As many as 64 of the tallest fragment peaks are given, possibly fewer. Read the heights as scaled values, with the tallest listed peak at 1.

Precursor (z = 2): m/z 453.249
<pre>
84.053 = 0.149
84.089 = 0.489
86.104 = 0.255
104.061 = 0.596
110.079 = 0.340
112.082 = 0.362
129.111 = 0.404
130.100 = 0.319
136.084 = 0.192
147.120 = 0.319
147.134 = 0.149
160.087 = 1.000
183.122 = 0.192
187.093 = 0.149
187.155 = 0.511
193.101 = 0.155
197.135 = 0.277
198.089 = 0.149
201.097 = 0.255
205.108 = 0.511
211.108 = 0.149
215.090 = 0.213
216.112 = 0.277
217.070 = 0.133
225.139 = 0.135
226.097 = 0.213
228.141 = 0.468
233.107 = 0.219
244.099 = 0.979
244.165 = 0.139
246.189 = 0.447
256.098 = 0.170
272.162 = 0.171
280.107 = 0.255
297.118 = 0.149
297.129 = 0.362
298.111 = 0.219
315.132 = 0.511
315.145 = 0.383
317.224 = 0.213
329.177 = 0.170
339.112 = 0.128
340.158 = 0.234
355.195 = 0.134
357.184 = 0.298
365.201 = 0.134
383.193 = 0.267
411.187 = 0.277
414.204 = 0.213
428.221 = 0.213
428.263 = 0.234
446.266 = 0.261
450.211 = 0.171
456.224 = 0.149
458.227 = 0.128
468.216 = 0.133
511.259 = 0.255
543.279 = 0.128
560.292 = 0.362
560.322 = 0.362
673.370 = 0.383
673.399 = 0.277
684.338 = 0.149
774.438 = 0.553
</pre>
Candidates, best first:
- MTLNEAVK: 99%
Intensity explained: 21% | Bond coverage: 7 of 7 | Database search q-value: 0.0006 | Precursor neutral mass: 904.483 Da | Order not shown by the fragments: none
Annotation: y1 (147.120); a2 (205.108); b2-H2O (215.090); b2 (233.107); y2 (246.189); y3 (317.224); y4-H2O (428.263); y4 (446.266); y5-NH3 (543.279); y5 (560.292); y6 (673.399); y7 (774.438)

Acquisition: The peptides result from digestion with trypsin.